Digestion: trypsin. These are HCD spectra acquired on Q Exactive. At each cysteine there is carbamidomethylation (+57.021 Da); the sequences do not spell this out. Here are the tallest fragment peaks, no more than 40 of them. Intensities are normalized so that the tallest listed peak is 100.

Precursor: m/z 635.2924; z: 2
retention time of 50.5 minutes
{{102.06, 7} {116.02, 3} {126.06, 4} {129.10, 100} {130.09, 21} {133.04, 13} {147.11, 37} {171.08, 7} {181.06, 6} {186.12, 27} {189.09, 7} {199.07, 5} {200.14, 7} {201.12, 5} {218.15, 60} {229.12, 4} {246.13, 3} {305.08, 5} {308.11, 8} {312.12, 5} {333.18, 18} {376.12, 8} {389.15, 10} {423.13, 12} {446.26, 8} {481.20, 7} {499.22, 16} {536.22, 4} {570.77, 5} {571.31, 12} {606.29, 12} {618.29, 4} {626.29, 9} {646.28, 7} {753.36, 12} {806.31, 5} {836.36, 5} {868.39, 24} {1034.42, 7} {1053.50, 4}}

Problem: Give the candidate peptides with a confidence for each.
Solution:
1. ESGKDFCLDAK (99%)

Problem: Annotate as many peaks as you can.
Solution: a1 (102.06); y1-H2O (129.10); y1-NH3 (130.09); immonium C(cam) (133.04); y1 (147.11); int(GK) (186.12); a2 (189.09); b2-H2O (199.07); y2-H2O (200.14); y2-NH3 (201.12); y2 (218.15); int(LD) (229.12); int(FC) (308.11); y3 (333.18); int(CLD) (389.15); int(DFC) (423.13); y4 (446.26); b5-H2O (499.22); int(DFCL) (536.22); y10++ (570.77); y5 (606.29); precursor-H2O++ (626.29); b6-H2O (646.28); y6 (753.36); b7-H2O (806.31); y7 (868.39); b9-H2O (1034.42); y9 (1053.50)

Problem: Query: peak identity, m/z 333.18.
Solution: m/z: 333.18 | Ion: y3 | Description: the last 3 residues (DAK), charge 1+

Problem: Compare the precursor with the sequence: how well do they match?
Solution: The expected m/z is 635.2926, making the error -0.4 ppm.